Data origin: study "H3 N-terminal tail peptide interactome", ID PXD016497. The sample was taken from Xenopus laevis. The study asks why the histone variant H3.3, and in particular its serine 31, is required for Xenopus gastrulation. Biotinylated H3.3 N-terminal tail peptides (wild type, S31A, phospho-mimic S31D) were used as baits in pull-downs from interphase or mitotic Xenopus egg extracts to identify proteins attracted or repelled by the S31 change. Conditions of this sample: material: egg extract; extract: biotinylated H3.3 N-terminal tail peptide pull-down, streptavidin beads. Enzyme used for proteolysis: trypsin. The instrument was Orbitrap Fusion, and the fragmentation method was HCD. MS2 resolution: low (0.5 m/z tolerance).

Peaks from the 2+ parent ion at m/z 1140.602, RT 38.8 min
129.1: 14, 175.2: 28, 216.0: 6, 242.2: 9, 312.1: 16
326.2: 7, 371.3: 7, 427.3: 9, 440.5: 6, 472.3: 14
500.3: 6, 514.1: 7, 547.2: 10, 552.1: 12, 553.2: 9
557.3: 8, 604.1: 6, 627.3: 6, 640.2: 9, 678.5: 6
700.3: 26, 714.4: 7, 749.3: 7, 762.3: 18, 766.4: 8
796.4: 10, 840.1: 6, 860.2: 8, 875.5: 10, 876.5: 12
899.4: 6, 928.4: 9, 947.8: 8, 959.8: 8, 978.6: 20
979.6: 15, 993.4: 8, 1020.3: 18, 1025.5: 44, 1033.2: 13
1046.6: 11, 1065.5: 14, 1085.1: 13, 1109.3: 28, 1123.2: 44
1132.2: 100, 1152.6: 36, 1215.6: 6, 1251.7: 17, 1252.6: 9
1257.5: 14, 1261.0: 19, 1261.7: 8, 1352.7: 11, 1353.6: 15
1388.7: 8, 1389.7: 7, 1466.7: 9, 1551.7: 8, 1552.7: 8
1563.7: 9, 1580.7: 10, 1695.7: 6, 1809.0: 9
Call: LKETIDNNTVSSPLQSLQHR (prob. 99%)
Modified residues: none
Calculated mass: 2279.1870 Da
Explained intensity: 37%
Bonds covered: 14 of 19
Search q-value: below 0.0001
Measured neutral mass: 2279.189 Da
Order not shown by the fragments: L1-K2, P13-Q15, S16-Q18
Interpreted peaks: 175.2 -> y1; 242.2 -> b2; 312.1 -> y2; 371.3 -> b3; 472.3 -> b4; 557.3 -> a5; 640.2 -> y5; 700.3 -> b6 or b13++; 796.4 -> b7-H2O; 928.4 -> b8; 978.6 -> y8; 979.6 -> y8 isotope; 1020.3 -> y18++; 1065.5 -> y9; 1152.6 -> y10; 1215.6 -> b11; 1251.7 -> y11; 1252.6 -> y11 isotope; 1352.7 -> y12; 1466.7 -> y13; 1563.7 -> y14-NH3; 1580.7 -> y14; 1695.7 -> y15; 1809.0 -> y16